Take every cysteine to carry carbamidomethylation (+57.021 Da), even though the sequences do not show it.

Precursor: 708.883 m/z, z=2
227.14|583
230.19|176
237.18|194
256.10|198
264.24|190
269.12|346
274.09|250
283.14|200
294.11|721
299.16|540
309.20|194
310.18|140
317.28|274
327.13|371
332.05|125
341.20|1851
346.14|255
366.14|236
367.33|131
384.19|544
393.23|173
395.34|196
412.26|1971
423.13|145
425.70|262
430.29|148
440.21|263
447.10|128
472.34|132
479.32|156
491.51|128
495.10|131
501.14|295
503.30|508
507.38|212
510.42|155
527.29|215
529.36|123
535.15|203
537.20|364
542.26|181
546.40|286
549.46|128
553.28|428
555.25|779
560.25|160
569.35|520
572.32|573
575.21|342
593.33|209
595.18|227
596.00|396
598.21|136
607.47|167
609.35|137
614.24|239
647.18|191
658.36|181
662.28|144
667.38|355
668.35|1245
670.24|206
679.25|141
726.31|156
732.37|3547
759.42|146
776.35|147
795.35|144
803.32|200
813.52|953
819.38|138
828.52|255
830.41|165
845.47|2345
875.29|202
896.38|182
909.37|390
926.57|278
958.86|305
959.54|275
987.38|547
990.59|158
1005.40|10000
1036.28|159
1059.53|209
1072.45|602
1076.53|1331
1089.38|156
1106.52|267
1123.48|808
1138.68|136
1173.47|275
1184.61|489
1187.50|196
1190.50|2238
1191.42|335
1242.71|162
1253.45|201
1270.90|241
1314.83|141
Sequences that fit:
1) IINAPSEGGANVFK (0.99)
Molecular formula: C63H101N17O20
Residues whose order the peaks leave open: P5-V12, F13-K14
Explained peaks:
b2: 227.14
y2: 294.11
b3: 341.20
a4: 384.19
b4: 412.26
y10(2+): 503.30
y8-18: 803.32
y10-18: 987.38
y10: 1005.40
y11-17: 1059.53
y11: 1076.53
b12-17: 1106.52
b12: 1123.48
y12-17: 1173.47
y12: 1190.50
y12 M+1: 1191.42
b13-17: 1253.45

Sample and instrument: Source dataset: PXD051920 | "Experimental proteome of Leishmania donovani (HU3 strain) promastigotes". The sample was taken from Leishmania donovani. Conditions of this sample: strain: HU3; material: promastigote cells; time: mid-logarithmic growth phase; medium: RPMI with 10% fetal bovine serum and hemin. Digestion: trypsin. Source instrument: LTQ Orbitrap Velos. Fragment tolerance: 0.5 m/z.